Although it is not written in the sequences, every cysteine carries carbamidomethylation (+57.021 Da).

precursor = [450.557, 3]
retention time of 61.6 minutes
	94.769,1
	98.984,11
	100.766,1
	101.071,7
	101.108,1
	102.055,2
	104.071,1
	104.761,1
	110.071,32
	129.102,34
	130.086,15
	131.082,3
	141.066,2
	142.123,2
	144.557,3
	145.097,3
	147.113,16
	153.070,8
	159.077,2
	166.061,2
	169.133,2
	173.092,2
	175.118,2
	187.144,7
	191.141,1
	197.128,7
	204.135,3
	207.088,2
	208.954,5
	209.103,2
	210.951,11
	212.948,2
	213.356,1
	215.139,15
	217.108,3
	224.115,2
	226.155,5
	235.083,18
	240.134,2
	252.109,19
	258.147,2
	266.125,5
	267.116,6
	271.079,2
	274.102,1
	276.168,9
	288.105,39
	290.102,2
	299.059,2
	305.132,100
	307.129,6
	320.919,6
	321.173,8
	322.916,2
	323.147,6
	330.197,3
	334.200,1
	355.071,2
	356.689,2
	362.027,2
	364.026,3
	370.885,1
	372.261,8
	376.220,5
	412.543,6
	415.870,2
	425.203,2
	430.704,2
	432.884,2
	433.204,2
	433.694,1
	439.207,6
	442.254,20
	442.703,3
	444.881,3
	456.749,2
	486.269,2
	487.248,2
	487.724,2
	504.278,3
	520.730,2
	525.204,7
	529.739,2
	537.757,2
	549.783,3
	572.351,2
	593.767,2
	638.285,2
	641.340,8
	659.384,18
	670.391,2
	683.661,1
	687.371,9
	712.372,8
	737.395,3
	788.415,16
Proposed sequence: NHADSLAHQTQK
Estimated probability: 99%
Alternatives: none
Modifications: none; Elemental formula: C55H88N20O20; Calculated monoisotopic mass: 1348.6484 Da; Share of listed intensity explained: 53%; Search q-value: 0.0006; From protein: Chaperone protein DnaK (dnaK, P55994); Protein positions: 531-542; Precursor neutral mass: 1348.649 Da
Annotated peaks:
  305.132 b3-H2O
  129.102 y1-H2O
  110.071 imm. H
  252.109 b2
  235.083 b2-NH3
  147.113 y1
  130.086 y1-NH3
  153.070 b3-H2O^2
  641.340 y5
  321.173 y5^2
  712.372 y6
  101.071 imm. Q
  525.204 b5
  412.543 y11^3
  323.147 b3
  266.125 int HQ
  376.220 y3
  444.881 p-NH3^3
  504.278 y4
  549.783 y10^2
  486.269 y4-H2O
  487.724 b9^2
  224.115 a2
  209.103 int HA
  638.285 b6
  356.689 y6^2
  529.739 b10-NH3^2
  258.147 y2-NH3
  487.248 y4-NH3
  456.749 y8^2
  593.767 b11-NH3^2
  274.102 int ADS
  101.108 imm. K

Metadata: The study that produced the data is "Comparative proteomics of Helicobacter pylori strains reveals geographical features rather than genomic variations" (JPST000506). Conditions of this sample: organism: Helicobacter pylori. The protease here was trypsin.